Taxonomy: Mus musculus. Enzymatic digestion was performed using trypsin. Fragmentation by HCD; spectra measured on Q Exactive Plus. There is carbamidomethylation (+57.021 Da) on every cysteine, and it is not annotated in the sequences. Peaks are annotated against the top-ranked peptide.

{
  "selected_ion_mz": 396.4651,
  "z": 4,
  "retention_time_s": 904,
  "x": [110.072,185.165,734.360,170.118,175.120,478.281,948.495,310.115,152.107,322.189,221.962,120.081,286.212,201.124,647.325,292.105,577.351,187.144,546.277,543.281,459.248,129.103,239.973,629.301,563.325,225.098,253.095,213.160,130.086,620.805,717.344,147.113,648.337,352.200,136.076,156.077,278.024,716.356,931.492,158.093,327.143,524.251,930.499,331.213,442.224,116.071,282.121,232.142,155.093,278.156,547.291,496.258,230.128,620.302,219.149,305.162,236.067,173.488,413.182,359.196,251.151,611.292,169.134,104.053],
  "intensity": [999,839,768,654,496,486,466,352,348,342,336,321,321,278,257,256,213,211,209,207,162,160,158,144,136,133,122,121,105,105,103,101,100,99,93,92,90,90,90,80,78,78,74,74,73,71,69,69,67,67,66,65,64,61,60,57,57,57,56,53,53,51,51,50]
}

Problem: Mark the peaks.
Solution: 175.120 (y1), 322.189 (y2), 459.248 (y3), 230.128 (y3++), 546.277 (y4), 647.325 (y5), 734.360 (y6), 948.495 (y7), 543.281 (y8++), 629.301 (y10++), 213.160 (b2), 158.093 (y1-NH3), 305.162 (y2-NH3), 442.224 (y3-NH3), 716.356 (y6-H2O), 717.344 (y6-NH3), 620.302 (y10-H2O++), 185.165 (a2), 225.098 (internal SH), 253.095 (internal DH), 310.115 (internal GDH), 352.200 (internal HK[+86.0368]), 413.182 (internal STSH), 524.251 (internal GDHK[+86.0368]), 110.072 (imm. H), 120.081 (imm. F)

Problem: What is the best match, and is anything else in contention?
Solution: LVIGDHK[+86.0368]STSHFR 0.90

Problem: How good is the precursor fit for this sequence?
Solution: Error in ppm: +3.1 (calculated m/z 396.4639).

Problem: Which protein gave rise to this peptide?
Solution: Small acidic protein (Smap, Q9R0P4), residues 56 to 68; the same sequence is also encoded elsewhere (other genes: 1).

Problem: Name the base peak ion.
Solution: m/z 110.072 = imm. H; the immonium ion of histidine.

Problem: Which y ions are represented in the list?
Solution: y1, y2, y3, y4, y5, y6, y7, y8 and y10.